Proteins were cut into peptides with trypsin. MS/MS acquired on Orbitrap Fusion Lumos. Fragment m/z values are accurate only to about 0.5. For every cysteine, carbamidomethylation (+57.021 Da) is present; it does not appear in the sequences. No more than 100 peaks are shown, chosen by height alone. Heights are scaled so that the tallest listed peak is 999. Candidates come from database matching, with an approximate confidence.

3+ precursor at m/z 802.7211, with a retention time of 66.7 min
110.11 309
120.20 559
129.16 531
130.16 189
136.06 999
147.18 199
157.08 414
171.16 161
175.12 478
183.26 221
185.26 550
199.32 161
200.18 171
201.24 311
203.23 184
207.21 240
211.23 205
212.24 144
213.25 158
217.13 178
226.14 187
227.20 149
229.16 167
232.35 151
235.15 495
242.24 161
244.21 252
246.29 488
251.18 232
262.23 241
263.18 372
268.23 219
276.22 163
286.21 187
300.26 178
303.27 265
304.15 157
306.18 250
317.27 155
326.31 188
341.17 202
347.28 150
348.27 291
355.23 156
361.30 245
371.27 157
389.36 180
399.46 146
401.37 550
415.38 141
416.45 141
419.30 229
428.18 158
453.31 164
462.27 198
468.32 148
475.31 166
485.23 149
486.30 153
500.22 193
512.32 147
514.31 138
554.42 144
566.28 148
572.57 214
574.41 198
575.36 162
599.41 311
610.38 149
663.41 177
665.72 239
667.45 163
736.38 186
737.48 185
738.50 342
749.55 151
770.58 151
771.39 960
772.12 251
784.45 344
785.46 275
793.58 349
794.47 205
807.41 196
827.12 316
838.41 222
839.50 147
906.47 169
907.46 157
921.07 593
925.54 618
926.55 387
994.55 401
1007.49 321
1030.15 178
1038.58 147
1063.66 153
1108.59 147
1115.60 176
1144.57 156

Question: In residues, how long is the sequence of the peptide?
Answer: Number of residues: 20.

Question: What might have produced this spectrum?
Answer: IAYAFGLEPNWHAEAHHWTR (very high, 99%)

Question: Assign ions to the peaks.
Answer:
- y1, 175.12
- y2, 276.22
- y3, 462.27
- y4, 599.41
- y6, 807.41
- y8, 1007.49
- y9, 1144.57
- y12++, 771.39
- y15++, 921.07
- y16++, 994.55
- y17++, 1030.15
- b2, 185.26
- b3, 348.27
- b4, 419.30
- b5, 566.28
- b4-H2O, 401.37
- a2 or y1-H2O, 157.08
- y5 or b7, 736.38
- b15-H2O++ or y13-H2O++, 827.12
- imm. H, 110.11
- imm. F, 120.20
- imm. Y, 136.06

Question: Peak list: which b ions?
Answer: b2, b3, b4 and b5.

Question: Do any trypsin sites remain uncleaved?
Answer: Zero.

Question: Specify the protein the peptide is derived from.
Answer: Putative endodeoxyribonuclease (SPN3US_0206, G5DEU9), residues 162 to 181.

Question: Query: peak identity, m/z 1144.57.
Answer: The m/z 1144.57 peak is y9, meaning the last 9 residues (HAEAHHWTR), charge 1+.